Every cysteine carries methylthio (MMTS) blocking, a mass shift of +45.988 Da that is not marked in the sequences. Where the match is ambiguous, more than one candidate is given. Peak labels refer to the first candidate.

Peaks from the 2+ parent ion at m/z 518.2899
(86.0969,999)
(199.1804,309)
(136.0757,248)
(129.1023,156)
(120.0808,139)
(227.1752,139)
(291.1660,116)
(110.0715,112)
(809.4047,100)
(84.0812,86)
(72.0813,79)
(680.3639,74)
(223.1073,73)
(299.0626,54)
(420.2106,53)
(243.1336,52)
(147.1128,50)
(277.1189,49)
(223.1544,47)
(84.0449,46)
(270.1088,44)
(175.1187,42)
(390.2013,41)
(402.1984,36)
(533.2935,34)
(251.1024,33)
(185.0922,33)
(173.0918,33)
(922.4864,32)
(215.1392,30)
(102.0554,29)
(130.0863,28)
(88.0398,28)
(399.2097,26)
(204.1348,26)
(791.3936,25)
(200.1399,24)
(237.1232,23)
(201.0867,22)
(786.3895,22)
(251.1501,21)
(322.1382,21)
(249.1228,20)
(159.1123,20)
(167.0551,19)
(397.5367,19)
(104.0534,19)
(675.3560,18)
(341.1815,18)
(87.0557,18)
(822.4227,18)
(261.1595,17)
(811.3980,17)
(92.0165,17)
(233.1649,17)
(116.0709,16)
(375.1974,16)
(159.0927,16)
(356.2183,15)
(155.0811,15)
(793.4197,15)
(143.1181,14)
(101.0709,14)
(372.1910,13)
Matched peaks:
ion	m/z
imm(E-H2O)	84.0449
imm(K-NH3)	84.0812
imm(L/I)	86.0969
imm(E)	102.0554
imm(F)	120.0808
y1-H2O	129.1023
y1-NH3	130.0863
y1	147.1128
a2	199.1804
y2	204.1348
internal-LE-CO	215.1392
b2	227.1752
internal-FI-CO	233.1649
internal-LE	243.1336
internal-EF-CO	249.1228
internal-FI	261.1595
internal-EF	277.1189
y3	291.1660
b3	356.2183
internal-LEF-H2O	372.1910
internal-LEF	390.2013
y4-H2O	402.1984
y4	420.2106
y5	533.2935
y6	680.3639
y7-H2O	791.3936
y7	809.4047
y8	922.4864
Potential peptides:
#1 ILEFIESGK, 0.99
Elemental formula: C48H78N10O15 | Monoisotopic mass: 1034.5648 Da | Organism: Diaphorina citri | Precursor neutral mass: 1034.565 Da

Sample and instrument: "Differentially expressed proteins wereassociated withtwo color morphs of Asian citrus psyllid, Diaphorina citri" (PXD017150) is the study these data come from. Derived from Diaphorina citri. The digest was prepared with trypsin. Instrument = Q Exactive.